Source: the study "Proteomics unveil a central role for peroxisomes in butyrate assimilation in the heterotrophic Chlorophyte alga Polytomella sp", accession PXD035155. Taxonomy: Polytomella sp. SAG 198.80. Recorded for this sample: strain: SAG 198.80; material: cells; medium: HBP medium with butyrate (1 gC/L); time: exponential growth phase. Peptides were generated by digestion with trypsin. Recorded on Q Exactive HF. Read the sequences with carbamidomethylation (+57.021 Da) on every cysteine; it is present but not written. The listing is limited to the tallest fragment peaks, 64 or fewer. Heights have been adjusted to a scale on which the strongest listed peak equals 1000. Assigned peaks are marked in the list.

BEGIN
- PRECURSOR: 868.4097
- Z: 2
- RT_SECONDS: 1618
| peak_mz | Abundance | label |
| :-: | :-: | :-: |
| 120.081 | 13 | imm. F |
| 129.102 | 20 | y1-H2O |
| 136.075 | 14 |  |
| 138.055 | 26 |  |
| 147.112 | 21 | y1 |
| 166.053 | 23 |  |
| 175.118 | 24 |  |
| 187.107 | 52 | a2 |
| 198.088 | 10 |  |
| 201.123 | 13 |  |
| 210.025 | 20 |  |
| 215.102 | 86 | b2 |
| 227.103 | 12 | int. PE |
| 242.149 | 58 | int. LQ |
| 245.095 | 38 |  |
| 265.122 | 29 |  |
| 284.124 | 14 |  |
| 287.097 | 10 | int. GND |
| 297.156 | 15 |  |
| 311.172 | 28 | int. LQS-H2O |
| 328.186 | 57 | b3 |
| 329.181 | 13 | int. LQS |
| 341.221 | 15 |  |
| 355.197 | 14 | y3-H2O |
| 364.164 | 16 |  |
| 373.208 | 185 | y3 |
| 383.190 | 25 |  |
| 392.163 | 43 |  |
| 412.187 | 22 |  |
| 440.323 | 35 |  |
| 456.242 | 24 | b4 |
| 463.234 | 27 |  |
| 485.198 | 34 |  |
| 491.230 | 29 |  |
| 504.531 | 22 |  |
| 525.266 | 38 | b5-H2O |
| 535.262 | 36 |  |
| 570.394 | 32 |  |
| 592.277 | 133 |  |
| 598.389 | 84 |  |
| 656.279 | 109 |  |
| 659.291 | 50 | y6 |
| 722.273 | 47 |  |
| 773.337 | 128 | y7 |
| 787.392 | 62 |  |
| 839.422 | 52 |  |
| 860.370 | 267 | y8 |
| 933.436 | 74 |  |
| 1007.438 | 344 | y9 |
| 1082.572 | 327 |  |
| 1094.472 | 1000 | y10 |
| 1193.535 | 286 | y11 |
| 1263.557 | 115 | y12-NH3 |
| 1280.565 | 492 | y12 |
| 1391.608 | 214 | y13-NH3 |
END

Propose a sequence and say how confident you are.
DVLQSVSFSNGNDPEK (high)